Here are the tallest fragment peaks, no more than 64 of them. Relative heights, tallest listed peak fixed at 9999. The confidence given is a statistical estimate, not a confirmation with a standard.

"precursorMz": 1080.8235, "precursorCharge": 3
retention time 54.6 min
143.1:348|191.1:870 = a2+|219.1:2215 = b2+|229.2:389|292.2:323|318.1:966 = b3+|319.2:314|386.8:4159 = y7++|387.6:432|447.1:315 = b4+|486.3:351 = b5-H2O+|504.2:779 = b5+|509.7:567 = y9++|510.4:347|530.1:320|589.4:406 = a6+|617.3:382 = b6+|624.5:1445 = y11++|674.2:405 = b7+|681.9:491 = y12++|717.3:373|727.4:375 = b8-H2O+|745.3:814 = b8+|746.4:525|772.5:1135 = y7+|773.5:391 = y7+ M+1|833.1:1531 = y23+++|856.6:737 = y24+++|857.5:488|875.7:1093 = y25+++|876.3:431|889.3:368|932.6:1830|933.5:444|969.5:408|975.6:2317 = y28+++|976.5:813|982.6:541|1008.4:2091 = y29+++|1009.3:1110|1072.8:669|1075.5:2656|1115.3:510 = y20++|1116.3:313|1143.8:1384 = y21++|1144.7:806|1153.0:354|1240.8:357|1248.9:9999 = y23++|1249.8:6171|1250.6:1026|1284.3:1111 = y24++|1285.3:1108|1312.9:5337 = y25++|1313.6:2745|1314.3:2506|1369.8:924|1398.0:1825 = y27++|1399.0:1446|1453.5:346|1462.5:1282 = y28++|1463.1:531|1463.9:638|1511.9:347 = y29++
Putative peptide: SMVEGLGAPLGHEGEEGEVDNDMDSPGSLRR (near certain)
Chemical formula: C131H210N40O52S2 | Calculated monoisotopic mass: 3239.4459 Da | Intensity explained: 58% | Backbone bonds with an ion: 13 of 30 | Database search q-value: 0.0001 | Organism: Mus musculus

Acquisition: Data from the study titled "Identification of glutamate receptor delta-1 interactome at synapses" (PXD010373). Source species: Mus musculus. The proteins were cleaved with trypsin. Spectra were acquired by HCD fragmentation; the instrument was Orbitrap Fusion Lumos. Expect fragment mass errors of up to 0.5 m/z.